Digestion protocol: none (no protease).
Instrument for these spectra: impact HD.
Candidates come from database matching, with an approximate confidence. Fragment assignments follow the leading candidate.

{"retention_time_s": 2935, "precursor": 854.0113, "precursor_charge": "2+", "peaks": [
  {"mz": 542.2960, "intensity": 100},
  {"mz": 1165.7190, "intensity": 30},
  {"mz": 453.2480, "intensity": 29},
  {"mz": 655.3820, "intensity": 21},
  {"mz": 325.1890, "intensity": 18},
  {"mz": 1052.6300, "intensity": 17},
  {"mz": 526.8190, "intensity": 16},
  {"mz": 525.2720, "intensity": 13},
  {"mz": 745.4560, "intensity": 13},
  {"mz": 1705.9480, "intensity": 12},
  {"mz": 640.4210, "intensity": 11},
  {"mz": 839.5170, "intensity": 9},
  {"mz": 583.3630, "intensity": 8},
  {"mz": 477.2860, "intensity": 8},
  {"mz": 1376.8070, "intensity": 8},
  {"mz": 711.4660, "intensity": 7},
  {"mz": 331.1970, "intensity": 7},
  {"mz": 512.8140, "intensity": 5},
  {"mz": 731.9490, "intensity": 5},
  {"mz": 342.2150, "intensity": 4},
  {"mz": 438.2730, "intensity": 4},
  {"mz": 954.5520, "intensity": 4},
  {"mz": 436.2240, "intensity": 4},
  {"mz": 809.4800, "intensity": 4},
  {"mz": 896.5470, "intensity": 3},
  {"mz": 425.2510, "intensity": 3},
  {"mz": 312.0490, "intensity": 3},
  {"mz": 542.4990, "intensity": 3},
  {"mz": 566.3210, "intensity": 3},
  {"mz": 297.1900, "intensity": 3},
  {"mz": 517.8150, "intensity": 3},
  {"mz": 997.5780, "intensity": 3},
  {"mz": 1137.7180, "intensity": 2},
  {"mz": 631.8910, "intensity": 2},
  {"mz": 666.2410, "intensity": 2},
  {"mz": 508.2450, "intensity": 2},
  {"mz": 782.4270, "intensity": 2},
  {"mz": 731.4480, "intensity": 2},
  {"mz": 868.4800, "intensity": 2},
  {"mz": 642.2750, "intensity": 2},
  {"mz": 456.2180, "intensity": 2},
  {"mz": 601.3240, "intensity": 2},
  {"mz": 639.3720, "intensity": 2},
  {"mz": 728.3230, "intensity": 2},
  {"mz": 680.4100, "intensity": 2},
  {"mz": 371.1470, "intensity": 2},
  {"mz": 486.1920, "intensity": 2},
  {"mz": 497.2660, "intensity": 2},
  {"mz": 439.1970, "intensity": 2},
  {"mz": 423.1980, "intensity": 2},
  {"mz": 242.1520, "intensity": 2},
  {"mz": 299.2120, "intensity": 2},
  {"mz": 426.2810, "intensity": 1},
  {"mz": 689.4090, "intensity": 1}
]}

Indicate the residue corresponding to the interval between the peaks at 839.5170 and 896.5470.
A gap of 57.0300 fits glycine (G), residue mass 57.0215.

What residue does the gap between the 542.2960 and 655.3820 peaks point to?
The two peaks differ by 113.0860; this matches leucine or isoleucine (L/I), residue mass 113.0841.

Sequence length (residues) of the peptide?
Residues: 17.

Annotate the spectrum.
331.1970: y3, 542.2960: y5, 655.3820: y6, 868.4800: y9, 426.2810: b4, 640.4210: b6, 711.4660: b7, 839.5170: b8, 896.5470: b9, 477.2860: b10^2, 1052.6300: b11, 526.8190: b11^2, 1165.7190: b12, 583.3630: b12^2, 631.8910: b13^2, 1376.8070: b14, 745.4560: b15^2, 809.4800: b16^2, 525.2720: y5-NH3, 517.8150: b11-H2O^2, 680.4100: b14-NH3^2, 1137.7180: a12, 242.1520: IQ internal, 325.1890: LPN internal, 438.2730: LPNI internal, 453.2480: PNIQ internal

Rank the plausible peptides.
  LGRVTIAQGGVLPNIQA	confident, 99%

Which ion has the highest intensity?
m/z 542.2960 corresponds to y5, i.e. the last 5 residues (PNIQA), charge 1+.

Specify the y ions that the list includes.
y3, y5, y6 and y9.